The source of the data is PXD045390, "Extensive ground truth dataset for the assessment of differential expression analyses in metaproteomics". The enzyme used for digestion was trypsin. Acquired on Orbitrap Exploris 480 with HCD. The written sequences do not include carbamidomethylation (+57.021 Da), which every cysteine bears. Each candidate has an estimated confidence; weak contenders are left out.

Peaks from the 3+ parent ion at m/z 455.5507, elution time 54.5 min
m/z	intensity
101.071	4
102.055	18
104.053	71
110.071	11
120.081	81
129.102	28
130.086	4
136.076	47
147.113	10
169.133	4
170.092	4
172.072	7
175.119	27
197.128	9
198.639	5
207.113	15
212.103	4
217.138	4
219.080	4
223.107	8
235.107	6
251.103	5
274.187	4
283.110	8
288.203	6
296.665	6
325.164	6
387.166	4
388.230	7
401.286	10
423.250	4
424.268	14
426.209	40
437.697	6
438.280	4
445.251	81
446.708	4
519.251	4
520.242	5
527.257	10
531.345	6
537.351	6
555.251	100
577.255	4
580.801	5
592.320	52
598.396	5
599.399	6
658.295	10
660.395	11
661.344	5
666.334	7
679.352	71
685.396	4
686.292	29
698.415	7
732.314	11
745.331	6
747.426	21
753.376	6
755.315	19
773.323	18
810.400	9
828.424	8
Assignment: RGPDEMSFGNVR, 99%
Mods: none
Monoisotopic mass: 1363.6303 Da
Share of listed intensity explained: 68%
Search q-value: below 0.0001
Residues the ladder does not order: R1-D4
Assignments: immonium E = 102.055; immonium M = 104.053; immonium F = 120.081; internal-GN = 172.072; y1 = 175.119; internal-SF-CO = 207.113; internal-MS = 219.080; internal-SF = 235.107; y2 = 274.187; y5++ = 296.665; b7++ = 387.166; y3 = 388.230; b4 = 426.209; y4 = 445.251; a5 = 527.257; b5 = 555.251; y5 = 592.320; a6 = 658.295; y6-H2O = 661.344; y6 = 679.352; b6 = 686.292; a7 = 745.331; b7-H2O = 755.315; b7 = 773.323